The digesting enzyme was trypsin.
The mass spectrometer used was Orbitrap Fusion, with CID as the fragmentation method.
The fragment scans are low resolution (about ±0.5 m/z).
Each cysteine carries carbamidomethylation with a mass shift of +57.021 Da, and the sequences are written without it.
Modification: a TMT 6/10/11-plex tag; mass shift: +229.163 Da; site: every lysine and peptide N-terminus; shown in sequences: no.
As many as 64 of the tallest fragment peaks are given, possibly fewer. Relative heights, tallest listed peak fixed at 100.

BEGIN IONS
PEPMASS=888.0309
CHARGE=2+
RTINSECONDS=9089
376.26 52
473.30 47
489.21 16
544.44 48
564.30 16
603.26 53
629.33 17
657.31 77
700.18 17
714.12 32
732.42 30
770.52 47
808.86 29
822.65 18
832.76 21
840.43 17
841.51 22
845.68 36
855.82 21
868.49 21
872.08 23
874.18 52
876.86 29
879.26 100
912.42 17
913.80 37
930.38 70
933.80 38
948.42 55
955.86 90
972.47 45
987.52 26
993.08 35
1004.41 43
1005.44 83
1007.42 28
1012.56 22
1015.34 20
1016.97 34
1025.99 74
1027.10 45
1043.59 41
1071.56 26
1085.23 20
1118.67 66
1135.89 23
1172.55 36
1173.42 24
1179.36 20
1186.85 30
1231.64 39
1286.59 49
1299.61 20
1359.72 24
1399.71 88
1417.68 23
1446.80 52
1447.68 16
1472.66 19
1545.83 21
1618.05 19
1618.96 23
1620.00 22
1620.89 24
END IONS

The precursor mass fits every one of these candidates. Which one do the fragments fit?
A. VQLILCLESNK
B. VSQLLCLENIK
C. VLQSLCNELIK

B
The b and y ion matches total 4 for A, 18 for B and 13 for C.

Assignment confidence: almost certain, 99%
Ions assigned:
376.26 y1
489.21 y2
544.44 b3
603.26 y3
629.33 a4
657.31 b4
732.42 y4
770.52 b5
845.68 y5
879.26 parent-H2O^2
912.42 b6-H2O
930.38 b6
987.52 y6-H2O
1005.44 y6
1043.59 b7
1118.67 y7
1172.55 b8
1173.42 b8 isotope
1231.64 y8
1286.59 b9
1359.72 y9
1399.71 b10
1446.80 y10
1447.68 y10 isotope